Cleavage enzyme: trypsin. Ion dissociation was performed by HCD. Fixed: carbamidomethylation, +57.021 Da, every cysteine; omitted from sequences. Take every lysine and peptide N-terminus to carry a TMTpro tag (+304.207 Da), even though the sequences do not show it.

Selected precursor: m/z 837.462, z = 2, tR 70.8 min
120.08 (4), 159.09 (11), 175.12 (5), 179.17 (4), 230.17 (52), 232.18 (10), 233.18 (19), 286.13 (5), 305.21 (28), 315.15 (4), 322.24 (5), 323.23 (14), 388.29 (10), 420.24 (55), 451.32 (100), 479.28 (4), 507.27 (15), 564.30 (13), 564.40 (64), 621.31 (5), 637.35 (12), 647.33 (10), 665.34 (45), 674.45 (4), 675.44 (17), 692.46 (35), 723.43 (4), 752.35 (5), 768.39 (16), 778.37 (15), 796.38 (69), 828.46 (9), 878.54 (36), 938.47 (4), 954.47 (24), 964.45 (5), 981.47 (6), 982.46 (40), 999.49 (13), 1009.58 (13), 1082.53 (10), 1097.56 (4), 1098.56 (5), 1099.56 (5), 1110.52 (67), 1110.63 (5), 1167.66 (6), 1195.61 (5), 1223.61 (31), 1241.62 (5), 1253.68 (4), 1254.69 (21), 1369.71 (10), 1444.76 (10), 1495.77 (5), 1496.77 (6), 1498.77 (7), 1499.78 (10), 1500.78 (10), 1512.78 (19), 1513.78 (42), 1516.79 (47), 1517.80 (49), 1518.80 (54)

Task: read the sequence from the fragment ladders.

The neutral mass calculated from the precursor m/z 837.462 and charge 2+ is 1672.909 Da.

y ions, from the C-terminus, starting at water plus a proton (19.018):
y1 451.32: +432.30 = K(+304.21)
y2 564.40: +113.08 = L/I
y3 692.46: +128.06 = Q
y4 878.54: +186.08 = W
y5 1009.58: +131.04 = M
y6 1110.63: +101.05 = T
y7 1167.66: +57.03 = G
y8 1254.69: +87.03 = S
MH+ minus the last y ion: 419.23 = D with the terminal +304.21

In the b series, reading runs from the N-terminus and begins at a proton (1.007):
b1 420.24: +419.23 = D with the terminal +304.21
b2 507.27: +87.03 = S
b3 564.30: +57.03 = G
b4 665.34: +101.04 = T
b5 796.38: +131.04 = M
b6 982.46: +186.08 = W
b7 1110.52: +128.06 = Q
b8 1223.61: +113.09 = L/I
Step from the final b ion to the whole peptide (MH+ - H2O): 432.30 = K(+304.21)

Peptide match DSGTMWQLK; calc. mass 1672.910 Da. Telling L from I takes more than these masses.

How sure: very high, 99%
Interpreted peaks: 451.32 -> y1, 796.38 -> b5, 1110.52 -> b7, 564.40 -> y2, 420.24 -> b1, 665.34 -> b4, 982.46 -> b6, 878.54 -> y4, 692.46 -> y3, 1223.61 -> b8, 305.21 -> whole tag, 954.47 -> a6, 1254.69 -> y8, 675.44 -> y3-NH3, 768.39 -> a5, 778.37 -> b5-H2O, 507.27 -> b2, 1009.58 -> y5, 564.30 -> b3, 637.35 -> a4, 159.09 -> immonium W, 1082.53 -> a7, 647.33 -> b4-H2O, 828.46 -> prec-H2O²⁺, 1167.66 -> y7, 1195.61 -> a8, 1110.63 -> y6, 964.45 -> b6-H2O, 674.45 -> y3-H2O, 315.15 -> int. WQ, 479.28 -> a2